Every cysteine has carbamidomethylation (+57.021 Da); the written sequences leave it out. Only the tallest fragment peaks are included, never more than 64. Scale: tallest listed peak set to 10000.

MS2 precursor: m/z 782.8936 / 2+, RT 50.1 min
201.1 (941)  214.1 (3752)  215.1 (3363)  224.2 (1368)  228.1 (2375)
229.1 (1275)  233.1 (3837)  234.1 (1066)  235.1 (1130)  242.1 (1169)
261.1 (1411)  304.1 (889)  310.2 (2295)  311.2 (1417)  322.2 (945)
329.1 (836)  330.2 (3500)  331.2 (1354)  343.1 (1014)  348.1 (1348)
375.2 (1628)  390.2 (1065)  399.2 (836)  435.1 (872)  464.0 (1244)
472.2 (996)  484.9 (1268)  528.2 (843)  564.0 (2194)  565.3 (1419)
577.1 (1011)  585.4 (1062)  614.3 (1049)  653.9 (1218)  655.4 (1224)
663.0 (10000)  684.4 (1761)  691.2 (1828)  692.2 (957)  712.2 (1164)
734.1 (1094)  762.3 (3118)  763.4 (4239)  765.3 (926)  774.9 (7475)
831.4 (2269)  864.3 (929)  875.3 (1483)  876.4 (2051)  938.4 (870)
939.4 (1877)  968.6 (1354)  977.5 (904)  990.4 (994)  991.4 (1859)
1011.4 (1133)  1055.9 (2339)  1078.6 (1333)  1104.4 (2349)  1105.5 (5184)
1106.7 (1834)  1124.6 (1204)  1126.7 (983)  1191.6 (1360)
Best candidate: ISFINDIANICER
ID confidence: 0.99
Calculated mass: 1563.7715 Da
Cleavages seen: 10 of 12
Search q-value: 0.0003
Protein match: UDP-glucose 6-dehydrogenase TuaD (tuaD, O32271)
Protein positions: 216-228
Protein's organism: Bacillus subtilis
Neutral mass: 1563.773 Da
Order not fixed by the main ion series: I1-S2, E12-R13
Ions assigned: 201.1 is b_2, 304.1 is y_2, 330.2 is b_3-H2O, 348.1 is b_3, 464.0 is y_3, 577.1 is y_4, 691.2 is y_5, 692.2 is y_5 13C, 762.3 is y_6, 774.9 is precursor-NH3^2, 875.3 is y_7, 990.4 is y_8, 1104.4 is y_9

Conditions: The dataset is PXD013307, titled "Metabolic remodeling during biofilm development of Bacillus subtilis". This sample is of Bacillus subtilis subsp. subtilis NCIB 3610 = ATCC 6051 = DSM 10 origin. Sample details: strain: NCIB 3610; material: pellicle biofilm cells; time: 28 h. Peptides were produced with trypsin as the protease. Which fragmentation method? HCD. Fragment masses are of low resolution, good to about 0.5 m/z.